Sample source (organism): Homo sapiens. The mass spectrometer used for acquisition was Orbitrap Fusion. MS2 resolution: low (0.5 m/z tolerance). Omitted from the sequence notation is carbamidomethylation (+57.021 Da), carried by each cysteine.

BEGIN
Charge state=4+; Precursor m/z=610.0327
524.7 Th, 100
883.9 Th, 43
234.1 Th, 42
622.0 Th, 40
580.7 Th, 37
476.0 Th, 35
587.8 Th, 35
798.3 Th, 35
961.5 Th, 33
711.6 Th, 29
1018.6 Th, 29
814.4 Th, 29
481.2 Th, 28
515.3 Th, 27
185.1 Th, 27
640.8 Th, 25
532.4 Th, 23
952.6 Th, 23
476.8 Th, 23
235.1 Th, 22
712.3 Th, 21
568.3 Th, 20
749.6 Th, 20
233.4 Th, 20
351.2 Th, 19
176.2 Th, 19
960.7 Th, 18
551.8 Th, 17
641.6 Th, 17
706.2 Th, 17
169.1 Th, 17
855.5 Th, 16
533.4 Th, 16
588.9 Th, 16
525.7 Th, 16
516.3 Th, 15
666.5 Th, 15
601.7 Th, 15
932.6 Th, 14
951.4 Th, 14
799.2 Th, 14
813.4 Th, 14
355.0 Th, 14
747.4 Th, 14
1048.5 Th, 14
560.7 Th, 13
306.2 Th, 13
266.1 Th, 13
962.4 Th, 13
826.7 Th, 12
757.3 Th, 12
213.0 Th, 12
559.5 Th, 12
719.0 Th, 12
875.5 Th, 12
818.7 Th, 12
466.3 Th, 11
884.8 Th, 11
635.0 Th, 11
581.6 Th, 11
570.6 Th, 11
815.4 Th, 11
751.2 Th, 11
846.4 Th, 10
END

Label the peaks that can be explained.
185.1 is y1 +R[Label:13C(6)15N(4)], 351.2 is y2 +R[Label:13C(6)15N(4)], 466.3 is y3 +D, 580.7 is y10^2, 798.3 is y15^2, 855.5 is y17^2 +GG, 883.9 is y18^2 +G, 932.6 is y19^2 +P, 622.0 is y19^3, 1018.6 is y21^2 +DG, 169.1 is b2 +AP

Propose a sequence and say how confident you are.
APK[Label:13C(6)15N(2)]PDGPGGGPGGSHMGGNYGDDR[Label:13C(6)15N(4)]R[Label:13C(6)15N(4)]
Confidence: 0.99

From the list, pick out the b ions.
b2.

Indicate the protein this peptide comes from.
RNA-binding protein FUS (FUS, P35637), residues 449 to 473.

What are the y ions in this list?
y1, y2, y3, y10, y15, y17, y18, y19 and y21.